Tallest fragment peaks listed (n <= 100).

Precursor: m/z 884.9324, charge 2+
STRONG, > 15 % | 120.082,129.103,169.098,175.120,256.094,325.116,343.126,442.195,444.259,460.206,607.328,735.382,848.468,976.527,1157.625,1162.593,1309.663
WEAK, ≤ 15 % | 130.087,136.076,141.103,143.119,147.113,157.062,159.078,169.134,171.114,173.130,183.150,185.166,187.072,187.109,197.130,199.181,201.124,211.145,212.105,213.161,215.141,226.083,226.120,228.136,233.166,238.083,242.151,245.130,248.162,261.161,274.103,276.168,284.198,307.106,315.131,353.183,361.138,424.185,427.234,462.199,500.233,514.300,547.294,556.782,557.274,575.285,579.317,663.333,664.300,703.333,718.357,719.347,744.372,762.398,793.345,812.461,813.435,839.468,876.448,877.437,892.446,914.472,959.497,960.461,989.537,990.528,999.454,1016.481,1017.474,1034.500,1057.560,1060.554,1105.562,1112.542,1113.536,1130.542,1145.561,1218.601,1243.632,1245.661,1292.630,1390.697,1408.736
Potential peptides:
1) [Acetyl]-GSSSVFGEQLQYPATR - confident, 99%
Modifications: acetylation on the N-terminus
Formula: C77H117N21O27
Monoisotopic mass: 1767.8428 Da
Error: +4.2 ppm
Share of listed intensity explained: 62%
Cleavages seen: 13 of 15
Neutral mass: 1767.850 Da
Order not shown by the fragments: G1-S2, P13-A14
Peak labels:
- y1 +R, 175.120
- y2 +T, 276.168
- y4 +PA, 444.259
- y5 +Y, 607.328
- y6 +Q, 735.382
- y7 +L, 848.468
- y8 +Q, 976.527
- y9 +E, 1105.562
- y10 +G, 1162.593
- y11 +F, 1309.663
- y12 +V, 1408.736
- b2 +[Acetyl]-GS, 187.072
- b3 +S, 274.103
- b4 +S, 361.138
- b5 +V, 460.206
- b7 +FG, 664.300
- b8 +E, 793.345
- y4-NH3, 427.234
- y6-NH3, 718.357
- y8-NH3, 959.497
- y10-NH3, 1145.561
- y11-NH3, 1292.630
- b3-H2O, 256.094
- b4-H2O, 343.126
- b5-H2O, 442.195
- b10-H2O, 1016.481
- a2, 159.078
- int. PA-CO, 141.103
- int. PA, 169.098
- int. SV, 187.109
- int. QL, 242.151
- int. GEQ, 315.131
- int. FGEQ, 462.199
- immonium F, 120.082
- immonium Y, 136.076

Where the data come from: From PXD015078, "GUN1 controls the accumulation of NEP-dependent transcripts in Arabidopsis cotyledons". organism=Arabidopsis thaliana. The enzyme used for digestion was trypsin. Data were collected on Q Exactive.